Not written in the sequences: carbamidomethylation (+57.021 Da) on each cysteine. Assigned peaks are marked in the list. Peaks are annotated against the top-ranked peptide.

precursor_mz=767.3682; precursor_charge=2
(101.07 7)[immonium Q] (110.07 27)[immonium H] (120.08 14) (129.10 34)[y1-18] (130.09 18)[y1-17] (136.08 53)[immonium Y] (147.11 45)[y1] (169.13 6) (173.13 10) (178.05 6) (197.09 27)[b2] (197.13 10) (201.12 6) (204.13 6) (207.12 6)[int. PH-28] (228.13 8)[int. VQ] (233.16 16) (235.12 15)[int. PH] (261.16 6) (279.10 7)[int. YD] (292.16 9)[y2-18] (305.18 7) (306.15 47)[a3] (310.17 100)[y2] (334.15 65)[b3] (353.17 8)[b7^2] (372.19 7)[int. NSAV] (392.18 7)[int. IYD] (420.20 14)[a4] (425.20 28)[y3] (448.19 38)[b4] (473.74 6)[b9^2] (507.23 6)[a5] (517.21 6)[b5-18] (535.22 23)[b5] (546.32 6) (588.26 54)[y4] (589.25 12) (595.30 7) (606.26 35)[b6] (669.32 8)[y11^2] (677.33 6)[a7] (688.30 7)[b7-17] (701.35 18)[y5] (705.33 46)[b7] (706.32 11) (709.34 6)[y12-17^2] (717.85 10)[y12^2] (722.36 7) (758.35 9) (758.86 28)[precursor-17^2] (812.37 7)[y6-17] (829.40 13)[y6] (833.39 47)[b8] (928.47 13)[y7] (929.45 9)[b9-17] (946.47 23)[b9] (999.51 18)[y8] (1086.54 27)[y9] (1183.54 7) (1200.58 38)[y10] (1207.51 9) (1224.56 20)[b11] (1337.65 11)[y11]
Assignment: (+27.99)-APHNSAVQIYDYK
Probability: 90%
Precursor mass error: -2.7 ppm
Bond coverage: 12 of 12
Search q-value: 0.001
Protein: Major vault protein alpha (mvpA, P34118)
Protein positions: 447-459
Species: Dictyostelium discoideum
Observed mass: 1532.722 Da

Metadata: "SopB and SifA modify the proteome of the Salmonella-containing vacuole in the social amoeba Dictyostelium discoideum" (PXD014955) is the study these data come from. The study's record names Dictyostelium discoideum and Salmonella enterica subsp. enterica serovar Typhimurium str. 14028S. Experimental condition: fraction: gel slice 3. The proteins had been digested by trypsin. Instrument: Q Exactive; fragmentation: HCD.